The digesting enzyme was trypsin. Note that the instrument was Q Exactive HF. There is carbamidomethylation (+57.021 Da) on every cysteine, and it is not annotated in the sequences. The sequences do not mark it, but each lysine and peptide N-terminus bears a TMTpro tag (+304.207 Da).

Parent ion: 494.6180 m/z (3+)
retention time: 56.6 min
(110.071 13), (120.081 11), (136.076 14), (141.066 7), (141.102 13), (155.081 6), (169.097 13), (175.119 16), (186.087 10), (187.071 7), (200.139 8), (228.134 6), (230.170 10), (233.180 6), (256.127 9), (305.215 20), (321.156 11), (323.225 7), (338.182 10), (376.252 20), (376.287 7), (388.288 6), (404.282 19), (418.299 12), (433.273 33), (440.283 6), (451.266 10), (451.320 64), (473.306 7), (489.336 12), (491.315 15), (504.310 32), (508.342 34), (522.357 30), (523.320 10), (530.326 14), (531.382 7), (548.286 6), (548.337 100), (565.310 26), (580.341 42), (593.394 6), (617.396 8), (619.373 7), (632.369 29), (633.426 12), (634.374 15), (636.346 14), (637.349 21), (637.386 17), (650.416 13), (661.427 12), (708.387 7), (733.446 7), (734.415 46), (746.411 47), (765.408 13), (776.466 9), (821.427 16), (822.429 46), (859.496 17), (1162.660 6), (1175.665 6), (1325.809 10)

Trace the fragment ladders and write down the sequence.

The precursor is at m/z 494.6180, its charge is 3+, and its neutral mass is 1480.832 Da.

y ions in order from the C-terminus, measured from water plus a proton (19.018):
y1 175.119: +156.101 = R
y2 338.182: +163.063 = Y
y3 451.266: +113.084 = L/I
y4 565.310: +114.044 = N
y5 636.346: +71.036 = A
y? 821.427: +185.081 = possibly A + N, or G + Q (order not shown)
Whole peptide (MH+) minus the last y ion: 660.41 = an open gap

b ladder from the N-terminus, baseline proton = 1.007:
b1 404.282: +403.275 = V with the terminal +304.21
b2 491.315: +87.033 = S
b3 548.337: +57.022 = G
b4 661.427: +113.090 = L/I

Reading, N- to C-terminus: VSGL[185.081 Da]ANLYR (unresolved stretches are given as masses). Leu and Ile weigh the same, so both are written L.

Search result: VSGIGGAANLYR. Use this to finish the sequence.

The gap of 185.081 is GGA, calculated 185.080.
Peptide mass: 1480.832 Da (calculated).

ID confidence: 99%
Peak identities:
mz,ion
136.076,Y immonium
175.119,y1
186.087,int GGA
228.134,int GIG
305.215,tag ion
321.156,y2-NH3
338.182,y2
376.287,a1
404.282,b1
451.266,y3
473.306,b2-H2O
491.315,b2
530.326,b3-H2O
548.286,y4-NH3
548.337,b3
565.310,y4
633.426,a4
636.346,y5
661.427,b4
821.427,y8